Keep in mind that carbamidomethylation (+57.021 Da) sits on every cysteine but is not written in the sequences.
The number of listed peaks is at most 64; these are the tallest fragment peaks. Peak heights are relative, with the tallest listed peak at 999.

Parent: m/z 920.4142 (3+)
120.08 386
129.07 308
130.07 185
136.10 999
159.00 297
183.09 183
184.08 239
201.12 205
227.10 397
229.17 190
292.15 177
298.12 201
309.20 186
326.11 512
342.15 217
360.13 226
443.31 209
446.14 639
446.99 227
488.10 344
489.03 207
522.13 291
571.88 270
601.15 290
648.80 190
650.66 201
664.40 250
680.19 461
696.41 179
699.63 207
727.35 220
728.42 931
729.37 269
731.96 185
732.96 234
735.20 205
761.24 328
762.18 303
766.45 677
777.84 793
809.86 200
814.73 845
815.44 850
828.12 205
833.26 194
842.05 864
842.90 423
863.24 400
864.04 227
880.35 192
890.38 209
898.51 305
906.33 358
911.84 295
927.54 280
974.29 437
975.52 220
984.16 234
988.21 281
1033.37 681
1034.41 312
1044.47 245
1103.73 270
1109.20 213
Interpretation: EVPEVPEDTYEQYFNSACIQANR
Reliability: fairly high, 90%
Mods: only the fixed ones
Theoretical neutral mass: 2758.2181 Da
Error: +1.0 ppm
Intensity explained: 26%
Bonds covered: 8 of 22
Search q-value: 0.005
Taxon: Drosophila melanogaster
Neutral mass: 2758.221 Da
Labelled peaks:
| m/z | ion |
|---|---|
| 120.08 | immonium F |
| 136.10 | immonium Y |
| 201.12 | a2+ |
| 229.17 | b2+ |
| 298.12 | a3+ |
| 326.11 | b3+ |
| 342.15 | y3-H2O+ |
| 360.13 | y3+ |
| 488.10 | y4+ |
| 601.15 | y5+ |
| 727.35 | y12-H2O++ |
| 761.24 | y6+ |
| 911.84 | b15-H2O++ |
| 1033.37 | y9+ |
| 1034.41 | y9+ iso1 |
| 1103.73 | y18++ |

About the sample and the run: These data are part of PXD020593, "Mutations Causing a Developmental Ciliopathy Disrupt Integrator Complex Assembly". The study covers Drosophila melanogaster and Homo sapiens. Experimental condition: strain: S2. Proteins were subjected to digestion with trypsin. Mass spectrometer used: Orbitrap Fusion. Fragment tolerance: 0.5 m/z.